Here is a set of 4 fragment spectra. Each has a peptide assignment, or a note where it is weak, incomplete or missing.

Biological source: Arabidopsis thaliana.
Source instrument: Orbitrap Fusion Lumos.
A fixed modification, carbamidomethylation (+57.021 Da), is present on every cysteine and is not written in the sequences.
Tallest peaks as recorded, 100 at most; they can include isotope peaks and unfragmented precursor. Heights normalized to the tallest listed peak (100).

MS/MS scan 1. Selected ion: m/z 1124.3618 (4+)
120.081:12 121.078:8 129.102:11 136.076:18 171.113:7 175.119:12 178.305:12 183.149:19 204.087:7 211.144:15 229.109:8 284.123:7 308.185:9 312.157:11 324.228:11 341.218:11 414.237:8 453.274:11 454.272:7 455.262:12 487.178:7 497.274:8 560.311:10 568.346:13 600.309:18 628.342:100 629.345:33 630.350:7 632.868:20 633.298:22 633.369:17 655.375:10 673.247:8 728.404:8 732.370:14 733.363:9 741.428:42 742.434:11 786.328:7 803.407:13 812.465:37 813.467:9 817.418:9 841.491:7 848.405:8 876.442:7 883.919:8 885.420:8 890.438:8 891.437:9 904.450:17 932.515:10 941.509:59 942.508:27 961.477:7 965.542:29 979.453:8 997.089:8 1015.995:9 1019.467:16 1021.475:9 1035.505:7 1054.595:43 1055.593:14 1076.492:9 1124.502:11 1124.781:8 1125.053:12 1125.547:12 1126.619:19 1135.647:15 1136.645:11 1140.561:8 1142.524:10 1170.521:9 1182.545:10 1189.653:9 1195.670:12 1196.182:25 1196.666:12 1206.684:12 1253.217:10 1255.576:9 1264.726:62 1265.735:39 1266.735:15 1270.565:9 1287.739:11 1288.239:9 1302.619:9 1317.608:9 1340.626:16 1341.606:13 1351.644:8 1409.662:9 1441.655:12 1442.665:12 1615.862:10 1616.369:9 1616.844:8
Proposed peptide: unidentified

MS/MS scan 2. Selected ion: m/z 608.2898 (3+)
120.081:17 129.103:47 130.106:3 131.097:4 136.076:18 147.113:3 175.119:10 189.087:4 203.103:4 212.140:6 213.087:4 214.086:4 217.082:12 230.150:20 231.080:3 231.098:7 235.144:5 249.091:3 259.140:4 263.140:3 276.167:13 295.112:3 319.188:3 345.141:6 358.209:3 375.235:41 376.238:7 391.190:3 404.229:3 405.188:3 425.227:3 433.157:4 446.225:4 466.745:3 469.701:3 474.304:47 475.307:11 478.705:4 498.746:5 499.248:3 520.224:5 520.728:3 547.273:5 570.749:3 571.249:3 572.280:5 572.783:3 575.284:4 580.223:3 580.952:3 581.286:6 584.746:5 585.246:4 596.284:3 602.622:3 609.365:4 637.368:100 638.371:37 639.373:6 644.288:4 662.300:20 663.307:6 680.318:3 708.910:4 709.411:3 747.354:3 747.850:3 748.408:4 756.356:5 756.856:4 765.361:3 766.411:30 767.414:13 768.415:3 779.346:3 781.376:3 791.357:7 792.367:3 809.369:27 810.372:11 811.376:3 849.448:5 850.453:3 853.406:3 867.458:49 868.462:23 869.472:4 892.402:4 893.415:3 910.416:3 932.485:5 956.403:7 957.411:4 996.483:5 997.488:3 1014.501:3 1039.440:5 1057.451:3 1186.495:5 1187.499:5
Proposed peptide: TKSETDFM(ox)TEYVVTR (very strong)
Interpreted peaks: F immonium 120.081; Y immonium 136.076; y(1) 175.119; internal SE-CO 189.087; internal ET-CO 203.103; b(2)-H2O 212.140; internal ET-H2O 213.087; internal SE 217.082; b(2) 230.150; internal M(ox)T-H2O 231.080; internal ET 231.098; internal YV-CO 235.144; internal M(ox)T 249.091; y(2)-NH3 259.140; internal YV 263.140; y(2) 276.167; internal FM(ox) 295.112; y(5) 2+ 319.188; y(3)-NH3 358.209; y(3) 375.235; y(3) 13C 376.238; b(7) 2+ 405.188; y(7)-H2O 2+ 425.227; internal SETD 433.157; b(4) 446.225; b(8)-H2O 2+ 469.701; y(4) 474.304; y(4) 13C 475.307; b(8) 2+ 478.705; y(8)-H2O 2+ 498.746; y(8)-H2O 2+ 13C 499.248; b(9)-H2O 2+ 520.224; b(9)-H2O 2+ 13C 520.728; b(5) 547.273; y(9)-H2O 2+ 572.280; y(9)-H2O 2+ 13C 572.783; y(9) 2+ 581.286; b(10)-H2O 2+ 584.746; b(10)-H2O 2+ 13C 585.246; y(5) 637.368; y(5) 13C 638.371; y(5) 13C2 639.373; b(6)-H2O 644.288; b(6) 662.300; b(6) 13C 663.307; y(11)-H2O 2+ 680.318; y(6) 766.411; y(6) 13C 767.414; y(6) 13C2 768.415; a(7) 781.376; b(7)-H2O 791.357; b(7)-H2O 13C 792.367; b(7) 809.369; b(7) 13C 810.372; b(7) 13C2 811.376; y(7)-H2O 849.448; y(7)-H2O 13C 850.453; y(7) 867.458; y(7) 13C 868.462; y(7) 13C2 869.472; b(8)-CH4SO 892.402; b(8)-CH4SO 13C 893.415; b(8) 956.403; b(8) 13C 957.411; y(8)-H2O 996.483; y(8)-H2O 13C 997.488; y(8) 1014.501; b(9)-H2O 1039.440; b(9) 1057.451; b(10) 1186.495; b(10) 13C 1187.499

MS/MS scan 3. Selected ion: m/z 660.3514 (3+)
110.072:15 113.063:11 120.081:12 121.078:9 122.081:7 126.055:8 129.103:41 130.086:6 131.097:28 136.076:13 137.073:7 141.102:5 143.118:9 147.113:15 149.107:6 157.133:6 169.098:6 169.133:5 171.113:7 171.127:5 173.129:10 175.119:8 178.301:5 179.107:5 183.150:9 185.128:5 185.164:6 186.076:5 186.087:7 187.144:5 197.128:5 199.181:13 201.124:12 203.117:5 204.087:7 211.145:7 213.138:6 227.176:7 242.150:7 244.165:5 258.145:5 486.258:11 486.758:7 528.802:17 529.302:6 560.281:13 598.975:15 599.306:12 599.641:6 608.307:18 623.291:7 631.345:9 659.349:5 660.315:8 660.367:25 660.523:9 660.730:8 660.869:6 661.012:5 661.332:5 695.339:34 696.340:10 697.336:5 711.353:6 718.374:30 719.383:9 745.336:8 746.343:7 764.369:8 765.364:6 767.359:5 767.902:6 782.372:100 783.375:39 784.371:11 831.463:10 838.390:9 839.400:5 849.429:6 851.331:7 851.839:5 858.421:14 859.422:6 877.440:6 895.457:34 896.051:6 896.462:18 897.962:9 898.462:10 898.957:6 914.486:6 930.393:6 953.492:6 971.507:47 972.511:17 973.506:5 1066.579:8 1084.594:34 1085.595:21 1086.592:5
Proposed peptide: LLKETAEEGLISSSQM(ox)VK (very strong)
Interpreted peaks: y(1)-H2O 129.103; y(1)-NH3 130.086; internal GL-CO 143.118; y(1) 147.113; b(3)-H2O 2+ 169.133; internal GL 171.113; internal IS-CO 173.129; a(2) 199.181; internal IS 201.124; b(2) 227.176; internal KE 258.145; b(9) 2+ 486.258; b(9) 2+ 13C 486.758; y(5) 608.307; y(6)-CH4SO 631.345; y(6) 695.339; y(6) 13C 696.340; y(6) 13C2 697.336; y(7)-CH4SO 718.374; y(7)-CH4SO 13C 719.383; y(7)-H2O 764.369; y(7)-H2O 13C 765.364; y(7) 782.372; y(7) 13C 783.375; y(7) 13C2 784.371; y(8)-CH4SO 831.463; b(16)-H2O 2+ 858.421; y(8)-H2O 877.440; y(8) 895.457; y(8) 13C 896.462; b(8) 914.486; b(9)-H2O 953.492; b(9) 971.507; b(9) 13C 972.511; b(9) 13C2 973.506; b(10)-H2O 1066.579; b(10) 1084.594; b(10) 13C 1085.595; b(10) 13C2 1086.592

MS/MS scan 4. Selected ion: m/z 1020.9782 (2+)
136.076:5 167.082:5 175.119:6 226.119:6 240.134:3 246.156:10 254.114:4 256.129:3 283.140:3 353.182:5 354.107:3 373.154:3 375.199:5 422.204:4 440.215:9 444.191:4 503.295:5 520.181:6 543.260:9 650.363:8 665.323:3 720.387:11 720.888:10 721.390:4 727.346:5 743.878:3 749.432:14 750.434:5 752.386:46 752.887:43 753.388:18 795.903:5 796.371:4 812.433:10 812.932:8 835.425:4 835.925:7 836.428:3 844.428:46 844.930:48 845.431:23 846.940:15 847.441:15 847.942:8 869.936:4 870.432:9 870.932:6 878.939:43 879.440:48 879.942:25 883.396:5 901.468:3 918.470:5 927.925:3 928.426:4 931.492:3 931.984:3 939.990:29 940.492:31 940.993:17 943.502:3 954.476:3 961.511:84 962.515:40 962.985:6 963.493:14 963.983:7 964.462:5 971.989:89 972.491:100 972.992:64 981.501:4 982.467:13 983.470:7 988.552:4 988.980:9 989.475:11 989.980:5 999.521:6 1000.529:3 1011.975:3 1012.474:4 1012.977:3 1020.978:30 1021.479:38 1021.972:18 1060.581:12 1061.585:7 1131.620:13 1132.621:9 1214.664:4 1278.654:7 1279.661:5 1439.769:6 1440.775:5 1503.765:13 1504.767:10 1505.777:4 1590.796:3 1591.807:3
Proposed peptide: SVS(ph)PSPQM(ox)AVPDVFKEAR (very strong)
Interpreted peaks: y(1) 175.119; internal PQ 226.119; y(2) 246.156; b(3)-H3PO4 256.129; b(4)-H3PO4 353.182; b(3) 354.107; internal PQM(ox) 373.154; y(3) 375.199; b(5)-H3PO4 440.215; internal PQM(ox)A 444.191; y(4) 503.295; b(5)-H2O 520.181; internal PQM(ox)AV 543.260; y(5) 650.363; b(7)-H3PO4 665.323; y(13)-CH4SO 2+ 720.387; y(13)-CH4SO 2+ 13C 720.888; y(13)-CH4SO 2+ 13C2 721.390; y(13)-NH3 2+ 743.878; y(6) 749.432; y(6) 13C 750.434; y(13) 2+ 752.386; y(13) 2+ 13C 752.887; y(13) 2+ 13C2 753.388; y(14) 2+ 795.903; y(15)-CH4SO 2+ 812.433; y(15)-CH4SO 2+ 13C 812.932; y(15)-H2O 2+ 835.425; y(15)-H2O 2+ 13C 835.925; y(15)-H2O 2+ 13C2 836.428; y(15) 2+ 844.428; y(15) 2+ 13C 844.930; y(15) 2+ 13C2 845.431; y(16)-H3PO4 2+ 878.939; y(16)-H3PO4 2+ 13C 879.440; y(16)-H3PO4 2+ 13C2 879.942; b(9)-H3PO4 883.396; y(16) 2+ 927.925; y(16) 2+ 13C 928.426; y(8)-H2O 943.502; y(8) 961.511; y(8) 13C 962.515; prec-H3PO4 2+ 971.989; prec-H3PO4 2+ 13C 972.491; prec-H3PO4 2+ 13C2 972.992; b(10)-H3PO4 982.467; b(10)-H3PO4 13C 983.470; prec-CH4SO 2+ 988.980; prec-CH4SO 2+ 13C 989.475; prec-CH4SO 2+ 13C2 989.980; prec-H2O 2+ 1011.975; prec-NH3 2+ 1012.474; prec-NH3 2+ 13C 1012.977; prec 2+ 1020.978; prec 2+ 13C 1021.479; prec 2+ 13C2 1021.972; y(9) 1060.581; y(9) 13C 1061.585; y(10) 1131.620; y(10) 13C 1132.621; y(11)-CH4SO 1214.664; y(11) 1278.654; y(11) 13C 1279.661; y(13)-CH4SO 1439.769; y(13)-CH4SO 13C 1440.775; y(13) 1503.765; y(13) 13C 1504.767; y(13) 13C2 1505.777; y(14) 1590.796; y(14) 13C 1591.807